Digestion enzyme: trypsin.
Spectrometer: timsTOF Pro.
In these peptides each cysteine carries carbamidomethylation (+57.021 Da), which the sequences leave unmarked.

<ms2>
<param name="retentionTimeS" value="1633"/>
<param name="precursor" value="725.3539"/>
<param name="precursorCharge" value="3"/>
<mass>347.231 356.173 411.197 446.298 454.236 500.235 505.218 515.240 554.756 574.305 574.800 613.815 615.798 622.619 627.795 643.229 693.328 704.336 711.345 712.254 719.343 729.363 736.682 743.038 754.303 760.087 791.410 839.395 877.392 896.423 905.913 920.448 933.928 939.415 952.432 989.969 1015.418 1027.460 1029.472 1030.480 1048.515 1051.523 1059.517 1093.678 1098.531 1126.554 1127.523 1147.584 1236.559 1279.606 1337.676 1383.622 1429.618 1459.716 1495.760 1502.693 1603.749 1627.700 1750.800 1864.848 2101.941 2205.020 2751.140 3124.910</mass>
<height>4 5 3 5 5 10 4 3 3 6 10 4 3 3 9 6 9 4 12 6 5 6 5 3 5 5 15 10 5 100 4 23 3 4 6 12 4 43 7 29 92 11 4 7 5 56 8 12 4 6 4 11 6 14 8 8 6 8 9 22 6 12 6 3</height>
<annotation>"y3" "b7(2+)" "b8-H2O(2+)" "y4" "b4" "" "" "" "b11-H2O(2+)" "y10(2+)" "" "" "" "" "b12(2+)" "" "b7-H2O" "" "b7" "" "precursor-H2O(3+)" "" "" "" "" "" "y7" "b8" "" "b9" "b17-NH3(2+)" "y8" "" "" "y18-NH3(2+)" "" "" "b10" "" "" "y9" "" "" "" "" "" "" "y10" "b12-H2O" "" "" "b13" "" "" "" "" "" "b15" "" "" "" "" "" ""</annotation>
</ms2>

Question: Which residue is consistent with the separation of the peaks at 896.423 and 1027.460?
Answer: The interval measures 131.037 and matches methionine (M), residue mass 131.040.

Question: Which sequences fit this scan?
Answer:
  RPAEADAQGMVQEDETVSIK (99%)

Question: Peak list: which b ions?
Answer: b4, b7, b8, b9, b10, b12, b13 and b15.

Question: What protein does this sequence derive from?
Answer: Chaperone protein DnaJ (dnaJ, A0A1M5JP39), residues 200 to 219.